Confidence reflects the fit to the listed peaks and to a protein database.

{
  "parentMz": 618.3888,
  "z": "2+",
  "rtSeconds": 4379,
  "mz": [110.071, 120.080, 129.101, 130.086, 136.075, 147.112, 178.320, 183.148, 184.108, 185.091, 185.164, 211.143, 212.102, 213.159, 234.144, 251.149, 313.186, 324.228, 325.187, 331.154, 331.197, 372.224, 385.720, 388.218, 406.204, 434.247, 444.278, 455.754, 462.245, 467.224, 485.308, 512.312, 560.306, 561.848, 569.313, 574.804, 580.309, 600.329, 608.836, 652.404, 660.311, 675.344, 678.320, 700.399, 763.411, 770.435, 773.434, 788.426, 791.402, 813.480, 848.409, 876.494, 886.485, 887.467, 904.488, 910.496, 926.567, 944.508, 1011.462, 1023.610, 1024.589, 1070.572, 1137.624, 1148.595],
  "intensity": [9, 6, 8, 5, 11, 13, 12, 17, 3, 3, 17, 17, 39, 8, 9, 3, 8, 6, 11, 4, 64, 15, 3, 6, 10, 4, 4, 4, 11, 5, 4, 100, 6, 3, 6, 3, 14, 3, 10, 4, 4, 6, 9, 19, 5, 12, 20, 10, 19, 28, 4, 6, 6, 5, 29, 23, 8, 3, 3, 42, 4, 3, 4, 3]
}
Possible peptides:
1. IVPLLSQLPAGK | 0.99
Modifications: none
Formula: C58H102N14O15
Precursor mass error: -1.5 ppm
Bond coverage: 8 of 11
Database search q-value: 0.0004
Precursor neutral mass: 1234.763 Da
Peptide ends: one end was not made by the enzyme
Assignments:
129.101,y1-H2O
130.086,y1-NH3
147.112,y1
185.164,a2
213.159,b2
324.228,int(PLL)
372.224,y4
485.308,y5
512.312,y10²⁺
561.848,y11²⁺
652.404,int(PLLSQL)
700.399,y7
813.480,y8
926.567,y9
1023.610,y10

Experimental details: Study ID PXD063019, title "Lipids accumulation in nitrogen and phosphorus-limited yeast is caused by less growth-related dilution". Organisms in this study: Yarrowia lipolytica and Rhodotorula toruloides. The digesting enzyme was trypsin. Fragmented by HCD.